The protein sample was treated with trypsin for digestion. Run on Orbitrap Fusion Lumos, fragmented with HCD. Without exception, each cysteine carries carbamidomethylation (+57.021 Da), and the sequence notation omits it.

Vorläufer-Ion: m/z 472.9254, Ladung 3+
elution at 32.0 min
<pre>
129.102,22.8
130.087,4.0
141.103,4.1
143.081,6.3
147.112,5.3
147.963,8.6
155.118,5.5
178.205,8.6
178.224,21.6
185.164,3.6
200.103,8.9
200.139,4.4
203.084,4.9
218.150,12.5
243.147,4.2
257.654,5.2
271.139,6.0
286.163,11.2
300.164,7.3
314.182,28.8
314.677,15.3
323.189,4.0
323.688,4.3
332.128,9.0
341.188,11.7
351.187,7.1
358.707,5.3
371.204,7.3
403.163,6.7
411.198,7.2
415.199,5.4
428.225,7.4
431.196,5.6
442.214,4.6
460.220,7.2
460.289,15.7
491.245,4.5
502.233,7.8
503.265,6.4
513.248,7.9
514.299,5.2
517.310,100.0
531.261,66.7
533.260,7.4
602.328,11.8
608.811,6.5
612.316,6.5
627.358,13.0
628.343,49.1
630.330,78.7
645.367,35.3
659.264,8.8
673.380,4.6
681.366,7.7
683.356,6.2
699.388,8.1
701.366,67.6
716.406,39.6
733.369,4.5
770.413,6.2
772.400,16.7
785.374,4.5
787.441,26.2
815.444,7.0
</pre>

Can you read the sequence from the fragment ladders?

Converting the precursor at m/z 472.9254 (3+) to neutral mass gives 1415.754 Da.

y ions: C-terminus first, starting mass water plus a proton (19.018):
y1 147.112: +128.094 = K
y2 218.150: +71.038 = A
y(n) 460.289: +242.139 = tentatively E + L/I, or K + N, order unknown
y(n) 517.310: +57.021 = G
y(n) 645.367: +128.057 = Q
y(n) 716.406: +71.039 = A
y(n) 787.441: +71.035 = A
From the end of the y ladder to the whole peptide (MH+): 629.32 = an unread stretch

b-ion series, N-terminus onward, starting at 1.007 (a proton):
b2 200.139: +199.132 = tentatively A + K, order unknown
b4 460.220: +260.081 = tentatively E + M, order unknown
b5 531.261: +71.041 = A
b6 630.330: +99.069 = V
b7 701.366: +71.036 = A
b8 772.400: +71.034 = A

These steps get as far as (199.132 Da)(260.081 Da)AVAAQG(242.139 Da)AK, leaving the gaps open.

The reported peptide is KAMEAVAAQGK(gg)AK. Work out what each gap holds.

KA weighs 199.132, for the gap of 199.132.
ME weighs 260.083, for the gap of 260.081.
K(gg) weighs 242.138, for the gap of 242.139.
Total: 1415.755 Da calculated, 1415.754 Da from the precursor.

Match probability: 99%
Peak annotations: 147.112 -> y1 | 218.150 -> y2 | 460.289 -> y3 | 517.310 -> y4 | 645.367 -> y5 | 323.189 -> y5++ | 716.406 -> y6 | 358.707 -> y6++ | 787.441 -> y7 | 200.139 -> b2 | 460.220 -> b4 | 531.261 -> b5 | 630.330 -> b6 | 701.366 -> b7 | 351.187 -> b7++ | 772.400 -> b8 | 129.102 -> y1-H2O | 130.087 -> y1-NH3 | 628.343 -> y5-NH3 | 314.677 -> y5-NH3++ | 699.388 -> y6-NH3 | 770.413 -> y7-NH3 | 442.214 -> b4-H2O | 513.248 -> b5-H2O | 612.316 -> b6-H2O | 683.356 -> b7-H2O | 503.265 -> a5 | 143.081 -> int AA | 200.103 -> int AQ | 203.084 -> int AM | 271.139 -> int AAQ | 314.182 -> int K(gg)A | 332.128 -> int AME | 371.204 -> int GK(gg)A | 403.163 -> int AMEA | 428.225 -> int QGK(gg) | 431.196 -> int MEAV